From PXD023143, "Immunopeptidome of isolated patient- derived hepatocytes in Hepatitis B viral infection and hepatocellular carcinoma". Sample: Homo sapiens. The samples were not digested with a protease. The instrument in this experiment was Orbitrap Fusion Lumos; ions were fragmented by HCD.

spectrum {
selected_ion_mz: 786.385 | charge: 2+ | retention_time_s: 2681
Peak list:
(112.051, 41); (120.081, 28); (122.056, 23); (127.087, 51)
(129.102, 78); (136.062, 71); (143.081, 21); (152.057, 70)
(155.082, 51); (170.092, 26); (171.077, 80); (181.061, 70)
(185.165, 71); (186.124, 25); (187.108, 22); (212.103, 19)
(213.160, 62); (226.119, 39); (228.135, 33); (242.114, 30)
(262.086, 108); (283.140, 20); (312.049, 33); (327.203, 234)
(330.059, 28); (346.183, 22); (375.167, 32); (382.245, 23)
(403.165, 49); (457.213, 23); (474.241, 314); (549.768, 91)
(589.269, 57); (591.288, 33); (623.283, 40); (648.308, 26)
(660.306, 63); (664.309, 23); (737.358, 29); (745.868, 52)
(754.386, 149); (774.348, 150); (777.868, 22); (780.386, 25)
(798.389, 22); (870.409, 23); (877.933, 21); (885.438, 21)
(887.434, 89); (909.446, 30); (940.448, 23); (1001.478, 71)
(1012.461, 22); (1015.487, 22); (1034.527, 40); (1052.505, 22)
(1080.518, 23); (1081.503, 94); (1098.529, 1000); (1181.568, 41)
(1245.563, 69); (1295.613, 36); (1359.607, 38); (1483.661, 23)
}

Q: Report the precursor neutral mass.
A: Mass (neutral) 1570.755 Da, computed as (m/z − 1.00728) × 2.

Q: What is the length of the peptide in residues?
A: Residue count: 14.

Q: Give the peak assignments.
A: 346.183 y3 +RNG, 589.269 y5 +DQ, 660.306 y6 +A, 774.348 y7 +N, 887.434 y8 +L, 1001.478 y9 +N, 549.768 y10++ +P, 1245.563 y11 +M(ox), 623.283 y11++, 1359.607 y12 +N, 213.160 b2 +VL, 327.203 b3 +N, 474.241 b4 +M(ox), 1098.529 b10, 870.409 y8-NH3, 1181.568 y11-CH4SO, 591.288 y11-CH4SO++, 1295.613 y12-CH4SO, 457.213 b4-NH3, 1034.527 b10-CH4SO, 1080.518 b10-H2O, 1081.503 b10-NH3, 185.165 a2, 754.386 p-CH4SO++, 777.868 p-NH3++, 212.103 int(PN), 228.135 int(LN), 262.086 int(NM(ox)), 375.167 int(LNM(ox))

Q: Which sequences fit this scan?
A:
  VLNM(ox)PNLNADQRNG | near certain, 99%

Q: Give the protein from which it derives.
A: Immunoglobulin G-binding protein A (spa, P38507, Staphylococcus aureus), residues 50 to 63.

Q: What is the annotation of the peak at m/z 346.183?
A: m/z 346.183 = y3; the last 3 residues (RNG), charge 1+.

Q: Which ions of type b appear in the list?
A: b2, b3, b4 and b10.